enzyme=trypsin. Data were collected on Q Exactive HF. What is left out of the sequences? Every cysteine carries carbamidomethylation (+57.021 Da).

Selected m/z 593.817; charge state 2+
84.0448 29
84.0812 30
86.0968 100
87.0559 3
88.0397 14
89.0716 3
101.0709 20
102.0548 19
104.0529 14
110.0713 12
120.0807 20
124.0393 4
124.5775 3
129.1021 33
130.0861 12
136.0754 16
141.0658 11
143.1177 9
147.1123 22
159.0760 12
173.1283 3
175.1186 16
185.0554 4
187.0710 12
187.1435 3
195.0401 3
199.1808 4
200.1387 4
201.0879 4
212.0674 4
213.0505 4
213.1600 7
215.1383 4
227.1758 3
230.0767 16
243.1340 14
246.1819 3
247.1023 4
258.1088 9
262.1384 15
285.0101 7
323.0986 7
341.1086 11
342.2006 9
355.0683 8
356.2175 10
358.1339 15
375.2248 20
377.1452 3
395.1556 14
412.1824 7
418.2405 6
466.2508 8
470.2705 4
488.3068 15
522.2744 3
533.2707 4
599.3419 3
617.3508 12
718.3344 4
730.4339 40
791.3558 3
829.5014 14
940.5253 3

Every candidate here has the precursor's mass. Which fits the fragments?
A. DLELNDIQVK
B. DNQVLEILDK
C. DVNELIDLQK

It is B, DNQVLEILDK.

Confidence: 99%
Peak annotations: 84.0448 -> immonium E-H2O, 84.0812 -> immonium K-NH3, 86.0968 -> immonium L/I, 87.0559 -> immonium N, 88.0397 -> a1+, 101.0709 -> immonium Q, 102.0548 -> immonium E, 129.1021 -> y1-H2O+, 130.0861 -> y1-NH3+, 147.1123 -> y1+, 199.1808 -> IL-CO internal, 212.0674 -> b2-H2O+, 213.0505 -> b2-NH3+, 213.1600 -> VL internal, 215.1383 -> LE-CO internal, 227.1758 -> IL internal, 230.0767 -> b2+, 243.1340 -> LE internal, 262.1384 -> y2+, 341.1086 -> b3-NH3+, 342.2006 -> VLE internal, 356.2175 -> LEI internal, 358.1339 -> b3+, 375.2248 -> y3+, 488.3068 -> y4+, 599.3419 -> y5-H2O+, 617.3508 -> y5+, 730.4339 -> y6+, 829.5014 -> y7+, 940.5253 -> y8-NH3+